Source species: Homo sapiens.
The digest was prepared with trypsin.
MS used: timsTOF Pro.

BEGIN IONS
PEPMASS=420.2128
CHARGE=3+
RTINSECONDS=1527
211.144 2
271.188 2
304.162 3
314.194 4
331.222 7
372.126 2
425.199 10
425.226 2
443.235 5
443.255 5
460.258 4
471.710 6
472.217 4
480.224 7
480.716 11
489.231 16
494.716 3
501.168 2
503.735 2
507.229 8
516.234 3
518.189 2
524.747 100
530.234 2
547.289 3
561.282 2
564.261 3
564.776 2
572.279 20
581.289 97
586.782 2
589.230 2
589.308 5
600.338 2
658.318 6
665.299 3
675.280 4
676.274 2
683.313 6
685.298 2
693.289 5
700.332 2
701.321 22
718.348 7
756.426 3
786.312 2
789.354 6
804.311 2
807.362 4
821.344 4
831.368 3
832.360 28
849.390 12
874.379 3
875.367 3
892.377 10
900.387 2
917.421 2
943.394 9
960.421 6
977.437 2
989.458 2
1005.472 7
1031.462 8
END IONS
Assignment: PLAQMEEERR, almost certain, 99%
Modifications: none; Elemental formula: C51H87N17O18S; Share of listed intensity explained: 72%; Bonds covered: 8 of 9; Protein match: Septin-7 (SEPTIN7, Q16181); Protein positions: 335-344; Species: Homo sapiens; Measured neutral mass: 1257.617 Da; Order not fixed by the main ion series: none
Assigned peaks:
y2: 331.222
y3: 460.258
y4: 589.308
y5: 718.348
y6: 849.390
y6++: 425.199
y7: 977.437
y7++: 489.231
y8++: 524.747
y9++: 581.289
b2: 211.144
y2-NH3: 314.194
y3-NH3: 443.235
y4-NH3: 572.279
y5-H2O: 700.332
y5-NH3: 701.321
y6-H2O: 831.368
y6-NH3: 832.360
y7-NH3: 960.421
y7-H2O++: 480.224
y7-NH3++: 480.716
y8-NH3: 1031.462
y8-NH3++: 516.234
internal QMEE: 518.189